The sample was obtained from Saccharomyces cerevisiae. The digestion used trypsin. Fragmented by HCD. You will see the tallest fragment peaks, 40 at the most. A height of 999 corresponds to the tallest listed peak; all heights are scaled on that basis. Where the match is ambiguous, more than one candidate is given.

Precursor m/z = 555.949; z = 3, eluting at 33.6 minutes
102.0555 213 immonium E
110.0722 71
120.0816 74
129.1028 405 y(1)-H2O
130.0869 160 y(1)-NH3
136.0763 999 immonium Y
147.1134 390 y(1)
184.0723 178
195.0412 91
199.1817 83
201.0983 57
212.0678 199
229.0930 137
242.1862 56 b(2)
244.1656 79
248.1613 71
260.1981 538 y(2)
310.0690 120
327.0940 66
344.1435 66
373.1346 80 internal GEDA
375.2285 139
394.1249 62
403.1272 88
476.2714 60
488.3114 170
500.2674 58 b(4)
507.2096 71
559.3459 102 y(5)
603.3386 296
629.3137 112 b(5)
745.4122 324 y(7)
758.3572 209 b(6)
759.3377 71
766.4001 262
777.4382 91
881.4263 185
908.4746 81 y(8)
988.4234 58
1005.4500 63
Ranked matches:
- KIEEEEYGEDAILK [near certain, 99%]
PTMs: none | Molecular formula: C73H116N16O28 | Monoisotopic mass: 1664.8145 Da | Share of listed intensity explained: 56% | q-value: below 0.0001 | Protein: COX assembly mitochondrial protein 2 (CMC2, Q3E7A4) | Location: 75-88 | Species: Saccharomyces cerevisiae | Order taken from the database: K1-I2, G8-E9, D10-I12
Probably co-isolated: NNDYDLDLK, 2+, precursor 555.26. Ions: 229.0930 [b(2)]; 488.3114 [y(4)]; 603.3386 [y(5)]; 766.4001 [y(6)]; 881.4263 [y(7)]